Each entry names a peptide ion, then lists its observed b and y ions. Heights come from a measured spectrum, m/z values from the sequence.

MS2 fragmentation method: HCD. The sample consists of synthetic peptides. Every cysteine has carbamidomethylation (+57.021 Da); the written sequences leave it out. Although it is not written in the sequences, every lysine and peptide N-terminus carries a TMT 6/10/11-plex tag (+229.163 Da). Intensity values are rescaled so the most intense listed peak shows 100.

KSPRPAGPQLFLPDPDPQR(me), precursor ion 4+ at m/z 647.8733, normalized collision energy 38
189.135 (10) "y1"
294.218 (1) "b1(2+)"
313.666 (5) "y5(2+)"
384.913 (2) "b7(3+)"
414.246 (100) "y3"
417.264 (7) "b8(3+)"
419.706 (6) "y7(2+)"
459.950 (64) "b9(3+)"
464.311 (2) "b4(2+)"
476.248 (2) "y8(2+)"
497.645 (46) "b10(3+)"
529.273 (2) "y4"
546.668 (8) "b11(3+)"
576.866 (6) "b7(2+)"
584.363 (2) "b12(3+)"
625.393 (3) "b8(2+)"
626.326 (74) "y5"
689.422 (75) "b9(2+)"
741.353 (5) "y6"
745.964 (65) "b10(2+)"
819.498 (46) "b11(2+)"
838.405 (28) "y7"
876.040 (9) "b12(2+)"
951.489 (4) "y8"
982.080 (2) "b14(2+)"
1098.558 (2) "y9"

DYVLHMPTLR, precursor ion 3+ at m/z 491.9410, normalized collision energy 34
175.119 (11) "y1"
243.655 (5) "y4(2+)"
288.203 (2) "y2"
345.197 (6) "b1"
377.705 (11) "y6(2+)"
389.251 (4) "y3"
429.240 (42) "b5(2+)"
486.303 (100) "y4"
494.760 (4) "b6(2+)"
508.260 (24) "b2"
607.329 (54) "b3"
617.344 (46) "y5"
720.413 (93) "b4"
754.403 (19) "y6"
857.472 (5) "b5"
867.487 (3) "y7"

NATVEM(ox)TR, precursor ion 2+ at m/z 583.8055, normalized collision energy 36
175.119 (65) "y1"
276.167 (17) "y2"
344.213 (29) "b1"
415.250 (25) "b2"
423.202 (4) "y3"
516.298 (55) "b3"
615.366 (69) "b4"
744.409 (100) "b5"
752.361 (6) "y6"
823.398 (7) "y7"
891.444 (12) "b6"

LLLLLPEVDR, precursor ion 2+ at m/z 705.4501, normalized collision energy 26
175.119 (100) "y1"
290.146 (3) "y2"
343.254 (68) "b1"
389.214 (37) "y3"
456.338 (49) "b2"
569.422 (52) "b3"
615.310 (44) "y5"
682.506 (58) "b4"
728.394 (35) "y6"
795.591 (98) "b5"
841.478 (42) "y7"
954.562 (48) "y8"
1021.686 (31) "b7"
1067.646 (72) "y9"
1235.781 (61) "b9"

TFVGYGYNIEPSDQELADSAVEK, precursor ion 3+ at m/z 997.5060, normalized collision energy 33
331.218 (12) "b1"
376.276 (85) "y1"
478.286 (13) "b2"
505.318 (100) "y2"
577.355 (36) "b3"
604.387 (79) "y3"
634.376 (22) "b4"
675.424 (41) "y4"
762.456 (62) "y5"
797.440 (37) "b5"
809.412 (37) "y13(2+)"
854.461 (54) "b6"
877.483 (79) "y6"
948.520 (67) "y7"
1017.524 (38) "b7"
1061.604 (38) "y8"
1131.567 (60) "b8"
1190.647 (14) "y9"
1244.651 (38) "b9"
1318.705 (7) "y10"
1373.694 (89) "b10"
1617.817 (16) "y13"

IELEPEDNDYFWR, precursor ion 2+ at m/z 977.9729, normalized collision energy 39
175.119 (48) "y1"
343.254 (43) "b1"
361.198 (13) "y2"
472.297 (100) "b2"
508.267 (10) "y3"
585.381 (38) "b3"
671.330 (80) "y4"
714.424 (62) "b4"
786.357 (5) "y5"
811.476 (2) "b5"
900.400 (38) "y6"
940.519 (4) "b6"
1015.427 (9) "y7"
1055.546 (9) "b7"
1144.469 (2) "y8"
1169.589 (1) "b8"
1241.522 (25) "y9"
1284.616 (11) "b9"
1370.565 (3) "y10"
1447.679 (1) "b10"
1483.649 (4) "y11"
1612.691 (3) "y12"
1780.827 (1) "b12"

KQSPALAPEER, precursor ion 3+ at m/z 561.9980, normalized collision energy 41
175.119 (71) "y1"
265.632 (4) "y4(2+)"
294.218 (15) "b1(2+)"
304.162 (77) "y2"
358.247 (28) "b2(2+)"
401.763 (43) "b3(2+)"
433.204 (3) "y3"
450.289 (6) "b4(2+)"
485.808 (100) "b5(2+)"
530.257 (31) "y4"
542.350 (70) "b6(2+)"
577.869 (44) "b7(2+)"
587.428 (8) "b1"
601.294 (22) "y5"
690.916 (9) "b9(2+)"
714.378 (17) "y6"
755.438 (8) "b10(2+)"
785.415 (13) "y7"
802.519 (6) "b3"
882.468 (46) "y8"
899.571 (3) "b4"
969.500 (15) "y9"
970.609 (6) "b5"
1083.693 (6) "b6"
1097.559 (13) "y10"
1154.730 (4) "b7"

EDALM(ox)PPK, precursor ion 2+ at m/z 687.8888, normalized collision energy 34
359.213 (20) "b1"
376.276 (48) "y1"
473.328 (22) "y2"
474.240 (56) "b2"
545.277 (32) "b3"
570.381 (100) "y3"
658.361 (47) "b4"
717.417 (6) "y4"
805.396 (19) "b5"
830.501 (1) "y5"
901.538 (3) "y6"
999.502 (1) "b7"
1016.565 (1) "y7"

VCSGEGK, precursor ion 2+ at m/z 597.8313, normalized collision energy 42
329.239 (89) "b1"
376.276 (29) "y1"
433.297 (77) "y2"
489.269 (36) "b2"
562.340 (21) "y3"
576.301 (15) "b3"
619.361 (32) "y4"
633.323 (20) "b4"
706.393 (37) "y5"
762.365 (29) "b5"
819.387 (14) "b6"
866.424 (100) "y6"